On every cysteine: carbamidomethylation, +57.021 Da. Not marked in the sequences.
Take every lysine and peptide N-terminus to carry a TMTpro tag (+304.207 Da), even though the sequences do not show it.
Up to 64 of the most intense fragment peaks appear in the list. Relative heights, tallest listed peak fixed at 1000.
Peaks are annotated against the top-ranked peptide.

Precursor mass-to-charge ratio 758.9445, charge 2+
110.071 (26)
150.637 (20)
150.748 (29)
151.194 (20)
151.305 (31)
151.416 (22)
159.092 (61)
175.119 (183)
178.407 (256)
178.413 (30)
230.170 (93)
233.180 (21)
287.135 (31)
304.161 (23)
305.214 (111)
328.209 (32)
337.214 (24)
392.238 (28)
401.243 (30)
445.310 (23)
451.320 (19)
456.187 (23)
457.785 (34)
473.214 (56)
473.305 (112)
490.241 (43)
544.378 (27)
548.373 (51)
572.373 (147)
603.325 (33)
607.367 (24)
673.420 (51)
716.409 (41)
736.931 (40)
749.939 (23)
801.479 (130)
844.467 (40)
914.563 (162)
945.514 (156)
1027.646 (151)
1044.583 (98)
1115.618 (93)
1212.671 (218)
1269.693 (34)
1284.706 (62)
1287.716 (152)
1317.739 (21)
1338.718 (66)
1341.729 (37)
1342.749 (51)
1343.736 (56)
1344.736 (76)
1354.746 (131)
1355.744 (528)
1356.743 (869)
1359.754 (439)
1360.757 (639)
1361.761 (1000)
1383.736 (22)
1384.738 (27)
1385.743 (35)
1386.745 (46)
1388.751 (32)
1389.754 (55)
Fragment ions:
mz,ion
175.119,y1
304.161,y2
490.241,y3
603.325,y4
716.409,y5
844.467,y6
945.514,y7
1044.583,y8
1115.618,y9
473.305,b2
572.373,b3
673.420,b4
801.479,b5
914.563,b6
1027.646,b7
287.135,y2-17
473.214,y3-17
445.310,a2
544.378,a3
749.939,parent-18(2+)
159.092,imm W
305.214,intact tag
Proposed peptide: PAVTQLLWER
ID confidence: very strong
Alternative assignments: -
Molecular formula: C64[13C]7H114N16[15N]2O18
Theoretical neutral mass: 1515.8734 Da
Precursor mass error: +0.7 ppm
Matched intensity: 25%
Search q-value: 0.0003
From protein: Condensin complex subunit 1 (NCAPD2, Q15021)

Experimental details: The sample was prepared from Homo sapiens. Recorded for this sample: strain: HCT116; material: cell lysate; extract: soluble fraction after 48-58 °C heat gradient; multiplexed treatments: water control, O-acetyl-ADP-ribose, ADP-ribose, nicotinamide, NAD, AMP (1 mM each). For digestion, trypsin was used. Acquired on Orbitrap Fusion Lumos with HCD.